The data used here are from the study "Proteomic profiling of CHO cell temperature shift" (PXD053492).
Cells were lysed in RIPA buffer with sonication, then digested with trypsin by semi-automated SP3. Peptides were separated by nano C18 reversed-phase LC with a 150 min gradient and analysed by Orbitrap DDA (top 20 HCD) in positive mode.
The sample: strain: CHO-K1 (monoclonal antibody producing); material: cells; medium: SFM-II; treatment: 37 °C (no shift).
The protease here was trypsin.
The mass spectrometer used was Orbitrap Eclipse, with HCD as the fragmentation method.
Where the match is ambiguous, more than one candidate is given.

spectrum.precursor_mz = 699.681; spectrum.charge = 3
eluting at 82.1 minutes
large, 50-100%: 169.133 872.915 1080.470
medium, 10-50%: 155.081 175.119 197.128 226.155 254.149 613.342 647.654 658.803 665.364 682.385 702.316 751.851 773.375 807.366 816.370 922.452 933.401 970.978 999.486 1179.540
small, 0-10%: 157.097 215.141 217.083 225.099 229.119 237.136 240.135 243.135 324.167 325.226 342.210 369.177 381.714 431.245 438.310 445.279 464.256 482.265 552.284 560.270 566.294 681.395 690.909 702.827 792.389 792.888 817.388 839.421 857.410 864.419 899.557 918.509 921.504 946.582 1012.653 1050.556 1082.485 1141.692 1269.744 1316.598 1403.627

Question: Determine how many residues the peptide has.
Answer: Number of residues: 18.

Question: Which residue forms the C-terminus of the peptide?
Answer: R, arginine.

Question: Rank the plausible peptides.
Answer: VGPVLEVSHVFC(cam)C(cam)PNQVR
Conf.: 0.99
Close rivals: none found

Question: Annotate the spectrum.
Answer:
155.08: internal GP
157.10: b2
169.13: internal PV-CO
175.12: y1
197.13: internal PV
215.14: internal LE-CO
225.10: internal SH
226.16: a3
229.12: internal EV
237.14: internal HV
243.14: internal LE
254.15: b3
324.17: internal VSH
613.34: y5
647.65: y16^3
658.80: y10^2
702.32: y11^2
751.85: y12^2
773.38: y6
807.37: y13-H2O^2
816.37: y13^2
872.92: y14^2
918.51: b9
922.45: y15^2
933.40: y7
970.98: y16^2
999.49: y17^2
1080.47: y8
1179.54: y9
1316.60: y10
1403.63: y11